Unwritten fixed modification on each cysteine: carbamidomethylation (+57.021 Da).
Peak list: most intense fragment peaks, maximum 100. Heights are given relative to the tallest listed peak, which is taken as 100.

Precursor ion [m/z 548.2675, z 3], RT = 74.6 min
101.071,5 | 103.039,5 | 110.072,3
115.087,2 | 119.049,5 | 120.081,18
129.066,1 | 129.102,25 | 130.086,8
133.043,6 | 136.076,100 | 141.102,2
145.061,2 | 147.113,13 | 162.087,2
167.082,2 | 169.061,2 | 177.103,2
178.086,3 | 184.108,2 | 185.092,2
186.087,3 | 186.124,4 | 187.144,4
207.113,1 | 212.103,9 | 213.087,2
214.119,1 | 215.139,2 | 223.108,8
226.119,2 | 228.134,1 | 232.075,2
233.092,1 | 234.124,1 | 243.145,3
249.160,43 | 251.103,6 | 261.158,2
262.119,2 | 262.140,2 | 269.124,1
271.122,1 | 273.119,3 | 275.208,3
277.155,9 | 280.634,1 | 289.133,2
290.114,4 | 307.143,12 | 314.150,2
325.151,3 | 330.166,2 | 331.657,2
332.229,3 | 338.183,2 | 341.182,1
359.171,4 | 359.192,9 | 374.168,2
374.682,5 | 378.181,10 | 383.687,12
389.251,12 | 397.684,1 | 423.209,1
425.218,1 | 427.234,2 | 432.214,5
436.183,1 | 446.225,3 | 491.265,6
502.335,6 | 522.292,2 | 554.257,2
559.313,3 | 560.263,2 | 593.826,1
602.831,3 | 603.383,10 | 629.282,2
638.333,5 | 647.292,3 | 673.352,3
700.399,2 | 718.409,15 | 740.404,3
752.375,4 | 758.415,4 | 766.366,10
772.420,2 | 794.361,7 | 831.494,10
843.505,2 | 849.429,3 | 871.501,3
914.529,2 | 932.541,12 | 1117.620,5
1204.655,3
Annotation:
ion	m/z
imm. F	120.08
y1-H2O	129.10
y1-NH3	130.09
a1	133.04
y1	147.11
b2-H2O	271.12
b4^2	280.63
b2	289.13
y2-NH3	290.11
y2	307.14
y3	378.18
b6^2	397.68
y7^2	425.22
y4	491.27
b4	560.26
b5-H2O	629.28
y5	638.33
b5	647.29
y6	752.38
a6	766.37
b6	794.36
y7	849.43
Putative peptide: CKRDSFPNFLACK
Match confidence: 0.99
Close rivals: -
Theoretical neutral mass: 1641.7756 Da
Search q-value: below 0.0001
Precursor neutral mass: 1641.781 Da
Order not shown by the fragments: C1-K2, R3-D4
Likely also present: YLYSGQTLDTLGGKK/3 at m/z 548.63, with y2 275.21, b2 277.16, y3 332.23, y4 389.25, y5 502.34, y6 603.38, y7 718.41, y8 831.49, y9 932.54, y11 1117.62, y12 1204.66

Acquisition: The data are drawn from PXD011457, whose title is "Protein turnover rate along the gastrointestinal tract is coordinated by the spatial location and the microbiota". The sample comes from Mus musculus. Conditions of this sample: fraction: SAX fraction pH 11. The protein sample was treated with trypsin for digestion. Fragmentation was done with HCD.